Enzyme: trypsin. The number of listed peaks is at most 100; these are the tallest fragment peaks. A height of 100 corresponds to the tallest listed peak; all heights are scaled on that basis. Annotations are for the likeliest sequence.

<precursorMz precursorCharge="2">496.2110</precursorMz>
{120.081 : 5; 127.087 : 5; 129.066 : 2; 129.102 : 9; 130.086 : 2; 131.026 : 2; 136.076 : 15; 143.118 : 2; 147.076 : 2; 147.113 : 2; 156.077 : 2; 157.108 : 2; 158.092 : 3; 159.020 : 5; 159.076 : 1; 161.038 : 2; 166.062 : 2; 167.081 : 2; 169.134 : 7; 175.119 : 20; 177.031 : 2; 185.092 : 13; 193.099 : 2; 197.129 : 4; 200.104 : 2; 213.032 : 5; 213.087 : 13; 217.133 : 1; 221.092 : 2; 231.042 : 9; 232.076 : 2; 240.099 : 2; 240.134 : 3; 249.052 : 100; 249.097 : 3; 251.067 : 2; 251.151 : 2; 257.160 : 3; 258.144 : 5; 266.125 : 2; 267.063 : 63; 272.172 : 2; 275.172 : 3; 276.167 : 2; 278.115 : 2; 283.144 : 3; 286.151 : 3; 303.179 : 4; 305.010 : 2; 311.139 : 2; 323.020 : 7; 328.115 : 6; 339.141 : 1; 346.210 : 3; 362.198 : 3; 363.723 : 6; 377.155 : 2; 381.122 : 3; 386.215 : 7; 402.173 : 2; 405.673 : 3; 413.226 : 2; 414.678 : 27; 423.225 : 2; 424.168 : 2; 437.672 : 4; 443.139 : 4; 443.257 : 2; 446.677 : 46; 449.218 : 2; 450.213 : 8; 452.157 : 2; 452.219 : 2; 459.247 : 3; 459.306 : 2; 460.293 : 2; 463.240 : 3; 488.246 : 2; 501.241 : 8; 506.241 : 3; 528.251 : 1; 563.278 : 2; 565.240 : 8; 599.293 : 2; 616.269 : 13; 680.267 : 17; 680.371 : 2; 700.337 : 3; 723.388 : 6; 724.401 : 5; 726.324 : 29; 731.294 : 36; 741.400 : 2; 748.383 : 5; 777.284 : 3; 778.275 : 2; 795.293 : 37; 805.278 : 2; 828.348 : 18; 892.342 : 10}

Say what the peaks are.
157.11 → y1-H2O
158.09 → y1-NH3
169.13 → a2
175.12 → y1
197.13 → b2
286.15 → y2-NH3
303.18 → y2
328.12 → int. PDD
386.22 → y3-CH4SO
414.68 → y7-CH4SO^2+
437.67 → y7-H2O^2+
443.14 → int. PDDD
446.68 → y7^2+
450.21 → y3
501.24 → y4-CH4SO
565.24 → y4
616.27 → y5-CH4SO
680.27 → y5
731.29 → y6-CH4SO
777.28 → y6-H2O
778.28 → y6-NH3
795.29 → y6
828.35 → y7-CH4SO
892.34 → y7

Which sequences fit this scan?
VPDDDM[+15.9949]QR (confidence 99%)

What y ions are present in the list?
y1, y2, y3, y4, y5, y6 and y7.

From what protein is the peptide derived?
T-complex protein 1 subunit eta (PTSG_06393, F2UCS5, Salpingoeca rosetta), residues 325 to 332.